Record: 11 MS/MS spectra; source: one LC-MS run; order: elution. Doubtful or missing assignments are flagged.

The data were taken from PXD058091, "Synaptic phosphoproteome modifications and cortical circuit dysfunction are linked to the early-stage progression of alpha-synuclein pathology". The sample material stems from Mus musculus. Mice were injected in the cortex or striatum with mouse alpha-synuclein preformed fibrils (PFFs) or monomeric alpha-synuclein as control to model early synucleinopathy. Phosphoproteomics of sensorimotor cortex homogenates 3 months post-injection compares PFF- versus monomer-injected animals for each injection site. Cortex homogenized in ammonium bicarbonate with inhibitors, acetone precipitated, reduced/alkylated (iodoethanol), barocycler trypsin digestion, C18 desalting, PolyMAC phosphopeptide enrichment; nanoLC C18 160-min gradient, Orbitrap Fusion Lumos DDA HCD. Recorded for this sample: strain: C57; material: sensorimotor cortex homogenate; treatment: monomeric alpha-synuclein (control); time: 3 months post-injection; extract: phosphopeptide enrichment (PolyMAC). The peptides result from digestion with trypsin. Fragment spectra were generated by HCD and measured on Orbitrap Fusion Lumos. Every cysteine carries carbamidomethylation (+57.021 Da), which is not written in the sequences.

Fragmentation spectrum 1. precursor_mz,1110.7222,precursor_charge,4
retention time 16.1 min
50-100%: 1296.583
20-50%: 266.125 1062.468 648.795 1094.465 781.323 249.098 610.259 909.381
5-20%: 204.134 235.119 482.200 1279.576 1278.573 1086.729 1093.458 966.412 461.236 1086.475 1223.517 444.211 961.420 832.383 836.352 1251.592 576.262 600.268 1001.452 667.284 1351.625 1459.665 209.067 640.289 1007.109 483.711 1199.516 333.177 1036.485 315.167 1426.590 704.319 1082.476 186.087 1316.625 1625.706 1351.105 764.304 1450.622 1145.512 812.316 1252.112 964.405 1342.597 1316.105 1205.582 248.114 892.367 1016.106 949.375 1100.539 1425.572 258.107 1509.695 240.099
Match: HQSEQGNQGQESDSEAEGEDKAAGS(+79.97)KEHIPHTEQQDQEGK
Estimated confidence: 0.70
Not ruled out: HQSEQGNQGQESDS(+79.97)EAEGEDKAAGSKEHIPHTEQQDQEGK (0.20); HQSEQGNQGQES(+79.97)DSEAEGEDKAAGSKEHIPHTEQQDQEGK (0.05)
The site of the modification is ambiguous.
Marked peaks, assuming the first:
204.134,y2
333.177,y3
461.236,y4
576.262,y5
704.319,y6
832.383,y7
961.420,y8
1062.468,y9
1199.516,y10
600.268,y10(2+)
1296.583,y11
648.795,y11(2+)
266.125,b2
482.200,b4
610.259,b5
667.284,b6
781.323,b7
909.381,b8
966.412,b9
483.711,b9(2+)
1094.465,b10
1223.517,b11
1425.572,b13
315.167,y3-18
444.211,y4-17
1278.573,y11-18
1279.576,y11-17
640.289,y11-17(2+)
1036.485,y19-98(2+)
1100.539,y20-98(2+)
248.114,b2-18
249.098,b2-17
764.304,b7-17
892.367,b8-17
949.375,b9-17
812.316,b15-18(2+)
186.087,internal QG
235.119,internal PH
240.099,internal EQ-18
258.107,internal EQ

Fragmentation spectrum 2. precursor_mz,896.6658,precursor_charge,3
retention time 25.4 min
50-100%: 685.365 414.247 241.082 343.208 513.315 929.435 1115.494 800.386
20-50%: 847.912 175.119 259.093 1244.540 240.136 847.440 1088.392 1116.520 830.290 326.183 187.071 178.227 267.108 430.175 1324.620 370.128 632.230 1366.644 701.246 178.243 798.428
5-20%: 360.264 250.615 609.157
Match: EHYSDS(+79.97)EEEEEEGEEDGDVAPAR
Estimated confidence: 0.85
Not ruled out: EHYS(+79.97)DSEEEEEEGEEDGDVAPAR (0.15)
The site of the modification is ambiguous.
Elemental formula: C104H151N28O54P
Cleavages seen: 12 of 22
Marked peaks, assuming the first:
175.119,y1
343.208,y3
414.247,y4
513.315,y5
685.365,y7
800.386,y8
929.435,y9
1115.494,y11
1244.540,y12
267.108,b2
430.175,b3
632.230,b5
326.183,y3-17
701.246,b6-98
830.290,b7-98
1088.392,b9-98
187.071,internal EG
240.136,internal APA
241.082,internal EE-18
259.093,internal EE

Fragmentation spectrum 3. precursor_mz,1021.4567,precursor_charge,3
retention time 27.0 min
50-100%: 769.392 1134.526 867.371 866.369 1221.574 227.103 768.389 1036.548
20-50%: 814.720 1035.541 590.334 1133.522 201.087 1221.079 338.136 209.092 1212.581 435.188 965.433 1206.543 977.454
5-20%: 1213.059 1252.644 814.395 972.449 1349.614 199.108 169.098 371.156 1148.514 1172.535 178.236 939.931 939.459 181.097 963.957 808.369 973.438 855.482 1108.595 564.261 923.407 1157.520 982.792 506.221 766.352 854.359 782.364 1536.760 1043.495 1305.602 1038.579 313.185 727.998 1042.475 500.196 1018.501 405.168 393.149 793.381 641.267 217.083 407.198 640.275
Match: EPEPAPPYHS(+79.97)PEDSRDHADKHGCIIK
Estimated confidence: 0.90
Not ruled out: none in contention
Elemental formula: C128H193N38O46PS
Cleavages seen: 6 of 25
Marked peaks:
590.334,y5
855.482,y7
1536.760,y13
939.459,y16(2+)
1305.602,y22(2+)
227.103,b2
1042.475,y18-98(2+)
1172.535,y20-98(2+)
1221.079,y21-98(2+)
209.092,b2-18
338.136,b3-18
435.188,b4-18
506.221,b5-18
199.108,a2
1221.574,y21-98(2+) iso1

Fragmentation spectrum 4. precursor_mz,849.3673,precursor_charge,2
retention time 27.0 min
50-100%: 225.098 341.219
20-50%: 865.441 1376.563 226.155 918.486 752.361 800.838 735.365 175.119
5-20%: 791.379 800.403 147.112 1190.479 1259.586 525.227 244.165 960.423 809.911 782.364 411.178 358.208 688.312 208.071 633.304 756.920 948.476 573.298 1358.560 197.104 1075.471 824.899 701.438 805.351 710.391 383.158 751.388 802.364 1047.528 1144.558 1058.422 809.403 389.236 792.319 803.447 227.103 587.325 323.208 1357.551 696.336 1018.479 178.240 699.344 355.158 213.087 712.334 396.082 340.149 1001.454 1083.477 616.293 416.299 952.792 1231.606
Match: (-17.03)-QTSS(+79.97)SPEGCGVEIKR
Estimated confidence: 0.50
Not ruled out: (-17.03)-QTS(+79.97)SSPEGCGVEIKR (0.25); (-17.03)-QTSSS(+79.97)PEGCGVEIKR (0.10); something unlisted (0.15)
The site of the modification is ambiguous.
Marked peaks, assuming the first:
175.119,y1
416.299,y3
701.438,y6
918.486,y8
1047.528,y9
1231.606,y11
213.087,b2

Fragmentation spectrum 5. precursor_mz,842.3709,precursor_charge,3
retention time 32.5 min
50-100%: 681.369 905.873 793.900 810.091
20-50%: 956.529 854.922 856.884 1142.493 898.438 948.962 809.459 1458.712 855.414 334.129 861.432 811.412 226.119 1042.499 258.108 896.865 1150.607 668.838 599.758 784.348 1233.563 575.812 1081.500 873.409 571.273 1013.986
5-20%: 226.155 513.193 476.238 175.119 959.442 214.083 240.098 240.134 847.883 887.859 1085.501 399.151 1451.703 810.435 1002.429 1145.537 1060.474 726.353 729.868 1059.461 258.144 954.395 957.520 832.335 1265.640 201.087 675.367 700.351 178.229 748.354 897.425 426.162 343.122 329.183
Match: S(+79.97)TSSGETSSGLDADGHFKPSPQPR
Estimated confidence: 0.40
Not ruled out: STS(+79.97)SGETSSGLDADGHFKPSPQPR (0.30); ST(+79.97)SSGETSSGLDADGHFKPSPQPR (0.25); STSS(+79.97)GETSSGLDADGHFKPSPQPR (0.05)
The site of the modification is ambiguous.
Marked peaks, assuming the first:
175.119,y1
681.369,y6
809.459,y7
956.529,y8
1150.607,y10
575.812,y10(2+)
1265.640,y11
668.838,y12(2+)
1451.703,y13
726.353,y13(2+)
811.412,y15(2+)
854.922,y16(2+)
898.438,y17(2+)
948.962,y18(2+)
1085.501,y21(2+)
258.108,b3-98
240.134,internal SGL-18
258.144,internal SGL

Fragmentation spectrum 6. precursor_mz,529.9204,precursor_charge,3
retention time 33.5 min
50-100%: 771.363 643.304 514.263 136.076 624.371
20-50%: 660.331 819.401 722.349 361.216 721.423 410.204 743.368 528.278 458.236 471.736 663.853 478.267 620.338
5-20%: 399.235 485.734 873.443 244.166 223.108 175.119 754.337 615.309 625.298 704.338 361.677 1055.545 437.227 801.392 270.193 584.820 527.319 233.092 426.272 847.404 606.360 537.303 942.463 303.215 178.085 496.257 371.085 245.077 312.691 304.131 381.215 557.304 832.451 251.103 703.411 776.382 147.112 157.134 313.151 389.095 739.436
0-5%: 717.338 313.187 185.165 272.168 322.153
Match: YSALLS(+79.97)PSEQEKR
Estimated confidence: 0.99
Not ruled out: none in contention
Elemental formula: C65H107N18O26P
Cleavages seen: 5 of 12
Marked peaks:
175.119,y1
303.215,y2
776.382,y6
873.443,y7
437.227,y7(2+)
251.103,b2
942.463,y8-98
471.736,y8-98(2+)
1055.545,y9-98
528.278,y9-98(2+)
584.820,y10-98(2+)
625.298,y10-17(2+)
620.338,y11-98(2+)
660.331,y11-18(2+)
663.853,y12-98(2+)
704.338,y12-17(2+)
233.092,b2-18
304.131,b3-18
223.108,a2
136.076,Imm-Y

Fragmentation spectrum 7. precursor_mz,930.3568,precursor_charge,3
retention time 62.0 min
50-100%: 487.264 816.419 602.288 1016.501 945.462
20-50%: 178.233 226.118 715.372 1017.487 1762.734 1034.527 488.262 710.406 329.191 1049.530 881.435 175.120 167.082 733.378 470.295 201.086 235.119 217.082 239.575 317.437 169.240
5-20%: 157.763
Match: SSCSEYS(+79.97)PS(+79.97)PSLDSEAETLDGGPTR
Estimated confidence: 0.15
Not ruled out: S(+79.97)SCSEYS(+79.97)PSPSLDSEAETLDGGPTR (0.05); SSCSEYS(+79.97)PSPS(+79.97)LDSEAETLDGGPTR (0.05); S(+79.97)SCSEYSPS(+79.97)PSLDSEAETLDGGPTR (0.05); something unlisted (0.70)
The site of the modification is ambiguous.
Marked peaks, assuming the first:
175.120,y1
487.264,y5
602.288,y6
715.372,y7
816.419,y8
945.462,y9
1016.501,y10
201.086,internal EA
217.082,internal SE

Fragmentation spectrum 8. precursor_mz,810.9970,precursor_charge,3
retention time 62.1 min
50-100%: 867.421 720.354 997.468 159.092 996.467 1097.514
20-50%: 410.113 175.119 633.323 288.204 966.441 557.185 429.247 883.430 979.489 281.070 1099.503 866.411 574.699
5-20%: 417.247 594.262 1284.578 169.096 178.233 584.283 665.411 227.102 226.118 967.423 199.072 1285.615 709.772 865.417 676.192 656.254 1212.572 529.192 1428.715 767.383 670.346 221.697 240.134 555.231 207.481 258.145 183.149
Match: SDKGHS(+79.97)PEDDWTEFSSEEIR
Estimated confidence: 0.75
Not ruled out: S(+79.97)DKGHSPEDDWTEFSSEEIR (0.25)
The site of the modification is ambiguous.
Marked peaks, assuming the first:
175.119,y1
288.204,y2
417.247,y3
633.323,y5
720.354,y6
867.421,y7
996.467,y8
1097.514,y9
574.699,b10(2+)
594.262,b6-98
227.102,internal PE
159.092,Imm-W
997.468,y8 iso1

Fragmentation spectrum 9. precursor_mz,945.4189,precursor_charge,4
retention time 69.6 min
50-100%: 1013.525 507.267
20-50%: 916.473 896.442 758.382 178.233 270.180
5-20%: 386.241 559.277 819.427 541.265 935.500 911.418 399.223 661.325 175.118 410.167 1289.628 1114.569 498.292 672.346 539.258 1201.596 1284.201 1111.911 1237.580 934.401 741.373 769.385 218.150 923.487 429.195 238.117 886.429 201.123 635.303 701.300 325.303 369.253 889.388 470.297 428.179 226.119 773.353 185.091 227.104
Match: unassigned

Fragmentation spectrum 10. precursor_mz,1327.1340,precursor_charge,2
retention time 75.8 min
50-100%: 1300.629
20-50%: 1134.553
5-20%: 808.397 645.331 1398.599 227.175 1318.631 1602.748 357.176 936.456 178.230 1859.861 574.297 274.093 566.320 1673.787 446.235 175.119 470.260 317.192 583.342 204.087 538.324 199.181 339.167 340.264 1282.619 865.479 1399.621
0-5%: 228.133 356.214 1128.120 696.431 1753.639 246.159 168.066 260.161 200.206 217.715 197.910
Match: ILLENLGEASSQPS(+79.97)PTQYAQEAAR
Estimated confidence: 0.98
Not ruled out: none in contention
Elemental formula: C110H178N31O43P
Cleavages seen: 14 of 23
Marked peaks:
175.119,y1
246.159,y2
317.192,y3
446.235,y4
574.297,y5
645.331,y6
808.397,y7
936.456,y8
1134.553,y10
1398.599,y12
227.175,b2
340.264,b3
583.342,b5
696.431,b6
1300.629,y12-98
1602.748,y15-98
1673.787,y16-98
1859.861,y18-98
566.320,b5-17
865.479,b8-17
199.181,a2
1318.631,p-17(2+)
228.133,internal NL
339.167,internal LEN-18
357.176,internal LEN
470.260,internal LLEN

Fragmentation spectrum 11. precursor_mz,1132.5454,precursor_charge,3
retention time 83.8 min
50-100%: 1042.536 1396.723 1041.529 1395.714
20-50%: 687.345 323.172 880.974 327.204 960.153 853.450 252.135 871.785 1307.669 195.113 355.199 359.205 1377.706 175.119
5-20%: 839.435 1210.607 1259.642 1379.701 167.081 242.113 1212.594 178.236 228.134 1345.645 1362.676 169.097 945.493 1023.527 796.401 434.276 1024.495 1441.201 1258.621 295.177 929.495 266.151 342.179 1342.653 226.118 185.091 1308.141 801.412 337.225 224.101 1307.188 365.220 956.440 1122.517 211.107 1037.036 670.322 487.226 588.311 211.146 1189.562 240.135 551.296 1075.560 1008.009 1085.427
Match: LNNLS(+79.97)PASHLASSS(+79.97)PPPGLPSGLPSGLPSGSPSR
Estimated confidence: 0.25
Not ruled out: LNNLS(+79.97)PASHLAS(+79.97)SSPPPGLPSGLPSGLPSGSPSR (0.10); LNNLS(+79.97)PASHLASS(+79.97)SPPPGLPSGLPSGLPSGSPSR (0.10); LNNLS(+79.97)PAS(+79.97)HLASSSPPPGLPSGLPSGLPSGSPSR (0.05); something unlisted (0.50)
The site of the modification is ambiguous.
Marked peaks, assuming the first:
175.119,y1
359.205,y3
252.135,y5(2+)
687.345,y7
1041.529,y11
1395.714,y15
228.134,b2
342.179,b3
670.322,y7-17
839.435,y9-18
1023.527,y11-18
1024.495,y11-17
1377.706,y15-18
211.107,b2-17
224.101,internal PSG-18
242.113,internal PSG
355.199,internal GLPS
365.220,internal PPGL
1042.536,y11 iso1
1396.723,y15 iso1